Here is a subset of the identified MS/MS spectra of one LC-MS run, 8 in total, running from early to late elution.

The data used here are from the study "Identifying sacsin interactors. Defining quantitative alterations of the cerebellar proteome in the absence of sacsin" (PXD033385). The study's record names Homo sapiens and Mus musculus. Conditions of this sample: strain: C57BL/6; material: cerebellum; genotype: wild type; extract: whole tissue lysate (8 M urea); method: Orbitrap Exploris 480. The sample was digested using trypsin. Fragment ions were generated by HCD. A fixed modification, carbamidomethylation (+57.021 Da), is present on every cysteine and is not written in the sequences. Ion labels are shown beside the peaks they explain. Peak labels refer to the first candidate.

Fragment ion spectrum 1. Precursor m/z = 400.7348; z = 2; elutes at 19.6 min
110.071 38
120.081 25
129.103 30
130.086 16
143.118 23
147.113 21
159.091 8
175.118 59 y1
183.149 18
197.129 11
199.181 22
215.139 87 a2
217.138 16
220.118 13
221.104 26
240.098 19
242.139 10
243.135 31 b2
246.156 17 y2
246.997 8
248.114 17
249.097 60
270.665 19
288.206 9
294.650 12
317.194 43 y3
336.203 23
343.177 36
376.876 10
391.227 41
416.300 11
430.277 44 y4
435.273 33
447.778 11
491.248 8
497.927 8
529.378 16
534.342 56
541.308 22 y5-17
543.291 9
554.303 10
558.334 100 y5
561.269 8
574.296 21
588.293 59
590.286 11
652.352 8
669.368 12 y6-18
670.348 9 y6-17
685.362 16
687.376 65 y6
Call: LEQLAAR, probability 99%
Molecular formula: C34H61N11O11; Share of listed intensity explained: 37%; Precursor neutral mass: 799.455 Da; Order not shown by the fragments: none

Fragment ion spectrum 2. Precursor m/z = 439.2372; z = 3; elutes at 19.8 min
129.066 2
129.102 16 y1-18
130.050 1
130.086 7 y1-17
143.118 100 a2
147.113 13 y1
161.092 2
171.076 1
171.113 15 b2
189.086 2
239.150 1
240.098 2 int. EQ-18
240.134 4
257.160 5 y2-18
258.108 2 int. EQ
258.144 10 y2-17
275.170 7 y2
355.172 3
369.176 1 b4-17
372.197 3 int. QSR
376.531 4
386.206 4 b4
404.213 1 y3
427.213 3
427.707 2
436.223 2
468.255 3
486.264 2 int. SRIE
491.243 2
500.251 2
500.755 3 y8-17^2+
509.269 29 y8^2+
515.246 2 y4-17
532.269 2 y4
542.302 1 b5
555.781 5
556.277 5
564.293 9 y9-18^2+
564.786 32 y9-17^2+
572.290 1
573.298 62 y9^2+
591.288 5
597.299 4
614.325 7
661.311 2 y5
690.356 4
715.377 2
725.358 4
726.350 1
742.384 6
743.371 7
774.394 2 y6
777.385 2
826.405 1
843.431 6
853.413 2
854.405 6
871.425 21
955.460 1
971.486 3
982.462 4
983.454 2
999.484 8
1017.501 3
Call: GLQSRIEQEQK, probability 99%
Molecular formula: C54H94N18O20; Share of listed intensity explained: 70%; Precursor neutral mass: 1314.690 Da; Order not shown by the fragments: G1-L2

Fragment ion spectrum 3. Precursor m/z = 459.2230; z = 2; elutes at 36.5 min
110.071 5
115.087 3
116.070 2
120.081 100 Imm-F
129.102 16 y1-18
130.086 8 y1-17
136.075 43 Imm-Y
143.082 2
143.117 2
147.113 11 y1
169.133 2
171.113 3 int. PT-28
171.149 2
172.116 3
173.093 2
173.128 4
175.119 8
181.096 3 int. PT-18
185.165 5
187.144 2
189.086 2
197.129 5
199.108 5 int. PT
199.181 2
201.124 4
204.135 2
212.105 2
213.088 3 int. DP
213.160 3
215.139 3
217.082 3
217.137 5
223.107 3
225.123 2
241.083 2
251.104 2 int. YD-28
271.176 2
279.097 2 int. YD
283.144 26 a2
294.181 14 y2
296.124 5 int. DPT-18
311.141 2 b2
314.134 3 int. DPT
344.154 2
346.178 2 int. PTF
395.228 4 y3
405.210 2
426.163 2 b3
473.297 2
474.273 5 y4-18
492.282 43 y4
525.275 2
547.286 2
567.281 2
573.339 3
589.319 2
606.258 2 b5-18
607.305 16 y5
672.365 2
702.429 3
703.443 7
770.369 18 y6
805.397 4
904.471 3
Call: FYDPTFK, probability 99%
Molecular formula: C46H60N8O12; Share of listed intensity explained: 74%; Precursor neutral mass: 916.431 Da; Order not shown by the fragments: none

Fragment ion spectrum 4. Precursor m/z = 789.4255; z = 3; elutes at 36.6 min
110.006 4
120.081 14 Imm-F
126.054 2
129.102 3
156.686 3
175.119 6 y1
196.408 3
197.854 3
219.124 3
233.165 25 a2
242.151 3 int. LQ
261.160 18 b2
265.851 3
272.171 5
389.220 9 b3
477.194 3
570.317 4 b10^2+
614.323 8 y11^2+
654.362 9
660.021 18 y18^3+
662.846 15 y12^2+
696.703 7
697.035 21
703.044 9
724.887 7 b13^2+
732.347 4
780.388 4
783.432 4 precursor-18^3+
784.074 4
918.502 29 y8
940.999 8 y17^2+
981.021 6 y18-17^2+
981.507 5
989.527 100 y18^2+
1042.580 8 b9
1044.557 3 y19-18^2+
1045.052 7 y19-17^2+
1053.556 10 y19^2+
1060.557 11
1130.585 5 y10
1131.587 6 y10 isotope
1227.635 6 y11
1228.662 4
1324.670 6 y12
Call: FLQPGSQRKPPPDGPYVEVVR, probability 90%
Molecular formula: C108H168N30O30; Share of listed intensity explained: 75%; From protein: Glutathione S-transferase A4 (Gsta4, P24472); Precursor neutral mass: 2365.255 Da; Order not shown by the fragments: F1-L2, G5-K9, P12-D13, G14-V20

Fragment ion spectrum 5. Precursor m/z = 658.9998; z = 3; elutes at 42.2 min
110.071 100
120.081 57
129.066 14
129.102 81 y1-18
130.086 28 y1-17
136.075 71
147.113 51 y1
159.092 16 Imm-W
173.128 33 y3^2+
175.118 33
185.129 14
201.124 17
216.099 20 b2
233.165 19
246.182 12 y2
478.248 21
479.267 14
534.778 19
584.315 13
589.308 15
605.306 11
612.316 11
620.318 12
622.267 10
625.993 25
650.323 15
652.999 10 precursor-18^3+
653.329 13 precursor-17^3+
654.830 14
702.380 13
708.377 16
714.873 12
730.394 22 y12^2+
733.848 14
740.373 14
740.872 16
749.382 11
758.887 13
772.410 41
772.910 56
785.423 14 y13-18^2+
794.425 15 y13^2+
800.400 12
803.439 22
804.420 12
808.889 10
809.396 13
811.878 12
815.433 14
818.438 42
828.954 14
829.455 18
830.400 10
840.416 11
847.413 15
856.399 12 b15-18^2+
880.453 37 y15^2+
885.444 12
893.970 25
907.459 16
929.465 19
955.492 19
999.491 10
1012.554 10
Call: TNGDQSDQLVWRTEVVK, probability 90%
Molecular formula: C84H135N25O30; Share of listed intensity explained: 26%; From protein: Copine-6 (Cpne6, Q9Z140); Precursor neutral mass: 1973.978 Da; Order not shown by the fragments: T1-N2, G3-D4, S6-E14

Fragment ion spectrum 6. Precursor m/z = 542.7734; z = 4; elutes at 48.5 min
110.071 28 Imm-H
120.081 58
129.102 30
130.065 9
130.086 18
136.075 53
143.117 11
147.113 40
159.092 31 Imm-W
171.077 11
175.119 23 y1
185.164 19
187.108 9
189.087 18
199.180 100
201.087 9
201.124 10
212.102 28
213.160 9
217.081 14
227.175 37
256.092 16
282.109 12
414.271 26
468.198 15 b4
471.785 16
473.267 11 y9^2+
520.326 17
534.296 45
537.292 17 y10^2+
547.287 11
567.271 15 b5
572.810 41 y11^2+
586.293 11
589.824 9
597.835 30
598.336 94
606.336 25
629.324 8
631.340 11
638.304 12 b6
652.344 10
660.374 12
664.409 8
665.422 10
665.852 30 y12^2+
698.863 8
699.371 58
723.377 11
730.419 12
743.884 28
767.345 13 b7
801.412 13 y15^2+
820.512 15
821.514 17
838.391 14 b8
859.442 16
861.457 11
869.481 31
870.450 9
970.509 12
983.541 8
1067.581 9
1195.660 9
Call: HMQAVAEAWAQLQGSSAARR, probability 90%
Molecular formula: C91H146N32O28S; Share of listed intensity explained: 19%; Precursor neutral mass: 2167.064 Da; Order not shown by the fragments: H1-A4, L12-R19

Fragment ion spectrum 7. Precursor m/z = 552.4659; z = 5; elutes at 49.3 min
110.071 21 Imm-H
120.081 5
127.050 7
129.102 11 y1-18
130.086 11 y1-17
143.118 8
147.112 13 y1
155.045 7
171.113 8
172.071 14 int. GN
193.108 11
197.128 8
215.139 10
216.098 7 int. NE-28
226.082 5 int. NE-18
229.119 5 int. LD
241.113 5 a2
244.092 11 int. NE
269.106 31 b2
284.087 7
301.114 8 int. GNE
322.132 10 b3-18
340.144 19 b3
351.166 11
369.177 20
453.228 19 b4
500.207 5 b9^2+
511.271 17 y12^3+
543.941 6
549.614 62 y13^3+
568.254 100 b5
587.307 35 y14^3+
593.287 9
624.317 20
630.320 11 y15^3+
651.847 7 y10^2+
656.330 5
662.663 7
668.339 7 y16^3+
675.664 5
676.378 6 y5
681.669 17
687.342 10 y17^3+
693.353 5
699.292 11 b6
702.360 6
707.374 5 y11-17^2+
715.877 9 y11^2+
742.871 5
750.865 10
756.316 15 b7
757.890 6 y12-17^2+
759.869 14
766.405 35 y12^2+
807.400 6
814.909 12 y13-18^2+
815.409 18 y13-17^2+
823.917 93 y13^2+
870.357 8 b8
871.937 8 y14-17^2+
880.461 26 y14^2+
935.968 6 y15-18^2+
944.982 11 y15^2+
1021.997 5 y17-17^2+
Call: HMALDMGNEIDTQNRQIDRIMEK, probability 99%
Molecular formula: C112H188N36O39S3; Share of listed intensity explained: 77%; From protein: Synaptosomal-associated protein 25 (SNAP25, P60880); Precursor neutral mass: 2757.293 Da; Order not shown by the fragments: H1-M2, N14-D18, R19-E22

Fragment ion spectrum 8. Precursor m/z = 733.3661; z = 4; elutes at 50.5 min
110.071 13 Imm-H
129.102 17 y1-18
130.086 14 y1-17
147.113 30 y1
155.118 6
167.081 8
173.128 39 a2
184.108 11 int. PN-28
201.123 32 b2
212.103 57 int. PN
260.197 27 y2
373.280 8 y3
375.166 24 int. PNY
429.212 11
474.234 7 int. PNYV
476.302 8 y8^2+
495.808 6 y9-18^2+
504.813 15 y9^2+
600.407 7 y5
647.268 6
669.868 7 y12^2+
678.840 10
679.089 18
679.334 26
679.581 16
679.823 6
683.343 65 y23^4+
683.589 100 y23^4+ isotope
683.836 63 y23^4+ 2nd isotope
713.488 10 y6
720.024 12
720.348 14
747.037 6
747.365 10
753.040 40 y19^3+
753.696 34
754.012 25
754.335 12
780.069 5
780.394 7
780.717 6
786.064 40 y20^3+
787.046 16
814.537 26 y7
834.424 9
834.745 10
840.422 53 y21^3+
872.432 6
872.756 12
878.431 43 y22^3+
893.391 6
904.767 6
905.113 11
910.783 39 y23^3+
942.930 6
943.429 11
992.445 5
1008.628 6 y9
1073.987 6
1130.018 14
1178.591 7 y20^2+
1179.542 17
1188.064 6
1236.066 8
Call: LSPNYVVCRDCEVTNDGHTIQVILK, probability 99%
Molecular formula: C125H204N36O41S2; Share of listed intensity explained: 68%; Precursor neutral mass: 2929.435 Da; Order not shown by the fragments: L1-S2, V7-V13, T14-D16, Q21-V22